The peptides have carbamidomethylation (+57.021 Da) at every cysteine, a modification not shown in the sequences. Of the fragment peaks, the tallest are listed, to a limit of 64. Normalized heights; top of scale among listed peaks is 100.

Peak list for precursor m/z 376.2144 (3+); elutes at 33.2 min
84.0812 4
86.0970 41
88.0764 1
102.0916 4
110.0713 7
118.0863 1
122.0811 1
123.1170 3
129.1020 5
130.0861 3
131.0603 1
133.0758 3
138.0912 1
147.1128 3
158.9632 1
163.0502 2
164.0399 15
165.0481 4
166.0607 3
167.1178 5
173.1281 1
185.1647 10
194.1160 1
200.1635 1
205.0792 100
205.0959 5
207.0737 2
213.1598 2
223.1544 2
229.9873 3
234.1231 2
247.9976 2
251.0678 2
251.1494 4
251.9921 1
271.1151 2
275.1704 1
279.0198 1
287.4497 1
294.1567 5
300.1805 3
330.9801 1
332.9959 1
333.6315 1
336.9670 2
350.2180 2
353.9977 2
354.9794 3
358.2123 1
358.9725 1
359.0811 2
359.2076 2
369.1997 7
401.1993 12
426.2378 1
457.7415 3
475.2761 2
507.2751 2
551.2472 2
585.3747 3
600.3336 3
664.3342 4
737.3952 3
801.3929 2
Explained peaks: K-NH3 immonium (84.08) | L/I immonium (86.10) | H immonium (110.07) | y1-H2O (129.10) | y1-NH3 (130.09) | y3 2+ (138.09) | y1 (147.11) | a2 (185.16) | b2 (213.16) | y3 (275.17) | internal-VIH (350.22) | y7-CH4SO 2+ (369.20) | y7 2+ (401.20) | y8 2+ (457.74) | y9-CH4SO 2+ (475.28) | y9 2+ (507.28) | y5 (551.25) | y6-CH4SO (600.33) | y6 (664.33) | y7-CH4SO (737.40) | y7 (801.39)
Interpretation: IVIHLEM[Oxidation]GAK
P(correct): 0.99
PTMs: oxidation on M7
Monoisotopic mass: 1125.6216 Da
Precursor mass error: -0.2 ppm
Matched intensity: 36%
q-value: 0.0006
Organism: Mus musculus
Neutral mass: 1125.621 Da
Order not shown by the fragments: E6-M7, G8-A9

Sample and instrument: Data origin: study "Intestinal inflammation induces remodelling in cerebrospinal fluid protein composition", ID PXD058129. The origin of the sample is Mus musculus. Mice with colitis induced by dextran sodium sulfate were compared with control mice to test how peripheral intestinal inflammation changes cerebrospinal fluid protein composition. Label-free proteomics was run on single-animal CSF samples. Conditions of this sample: material: cerebrospinal fluid; extract: ENRICH-iST bead enrichment. Protease used: trypsin. Run on Q Exactive.